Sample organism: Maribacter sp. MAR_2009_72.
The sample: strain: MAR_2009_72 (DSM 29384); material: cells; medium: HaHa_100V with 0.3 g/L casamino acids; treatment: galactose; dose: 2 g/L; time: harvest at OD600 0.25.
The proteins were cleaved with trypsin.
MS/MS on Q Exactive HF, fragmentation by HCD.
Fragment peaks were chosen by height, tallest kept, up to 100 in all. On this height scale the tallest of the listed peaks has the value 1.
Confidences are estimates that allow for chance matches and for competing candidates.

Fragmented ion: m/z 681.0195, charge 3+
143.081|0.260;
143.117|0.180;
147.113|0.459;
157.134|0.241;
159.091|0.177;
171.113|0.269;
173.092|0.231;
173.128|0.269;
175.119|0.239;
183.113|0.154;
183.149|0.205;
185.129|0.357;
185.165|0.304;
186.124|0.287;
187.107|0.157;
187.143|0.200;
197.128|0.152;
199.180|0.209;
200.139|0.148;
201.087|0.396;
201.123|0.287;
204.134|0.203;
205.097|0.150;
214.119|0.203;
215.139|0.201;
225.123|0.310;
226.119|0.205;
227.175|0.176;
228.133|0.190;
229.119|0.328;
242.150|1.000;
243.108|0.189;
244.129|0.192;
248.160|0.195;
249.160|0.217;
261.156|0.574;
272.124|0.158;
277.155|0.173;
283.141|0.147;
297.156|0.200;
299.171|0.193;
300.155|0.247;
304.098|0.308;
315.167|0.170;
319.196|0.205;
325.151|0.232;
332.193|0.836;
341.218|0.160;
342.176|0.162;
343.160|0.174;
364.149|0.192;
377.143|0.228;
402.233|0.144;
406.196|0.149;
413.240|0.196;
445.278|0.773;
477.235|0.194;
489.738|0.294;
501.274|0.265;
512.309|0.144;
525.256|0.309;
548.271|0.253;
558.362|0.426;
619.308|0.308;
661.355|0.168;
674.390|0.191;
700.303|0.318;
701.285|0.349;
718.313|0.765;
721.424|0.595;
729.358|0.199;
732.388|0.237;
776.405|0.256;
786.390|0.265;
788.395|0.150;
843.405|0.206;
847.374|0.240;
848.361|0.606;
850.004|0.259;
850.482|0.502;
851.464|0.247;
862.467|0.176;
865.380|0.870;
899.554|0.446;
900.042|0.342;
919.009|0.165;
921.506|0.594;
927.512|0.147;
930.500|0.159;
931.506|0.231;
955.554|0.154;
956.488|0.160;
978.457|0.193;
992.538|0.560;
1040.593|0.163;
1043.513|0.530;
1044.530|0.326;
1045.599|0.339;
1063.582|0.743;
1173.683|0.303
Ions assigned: 147.113 [y1+ +K], 261.156 [y2+ +N], 332.193 [y3+ +A], 445.278 [y4+ +I], 558.362 [y5+ +L], 721.424 [y6+ +Y], 850.482 [y7+ +E], 921.506 [y8+ +A], 992.538 [y9+ +A], 1063.582 [y10+ +A], 243.108 [b2+ +QN], 342.176 [b3+ +V], 718.313 [b6+ +FND], 865.380 [b7+ +F], 978.457 [b8+ +I], 244.129 [y2-NH3+], 315.167 [y3-NH3+], 325.151 [b3-NH3+], 700.303 [b6-H2O+], 701.285 [b6-NH3+], 847.374 [b7-H2O+], 848.361 [b7-NH3+], 214.119 [internal AAA], 272.124 [internal AAE], 299.171 [internal IAN], 343.160 [internal AAAE], 364.149 [internal AEY], 377.143 [internal FND], 406.196 [internal EYL], 477.235 [internal AEYL]
Putative peptide: QNVFNDFIAAAEYLIANK
Posterior probability: 0.99
Modifications: none
Elemental formula: C94H141N23O28
Error: +2.5 ppm
Explained intensity: 41%
Backbone bonds with an ion: 14 of 17
Neutral mass: 2040.037 Da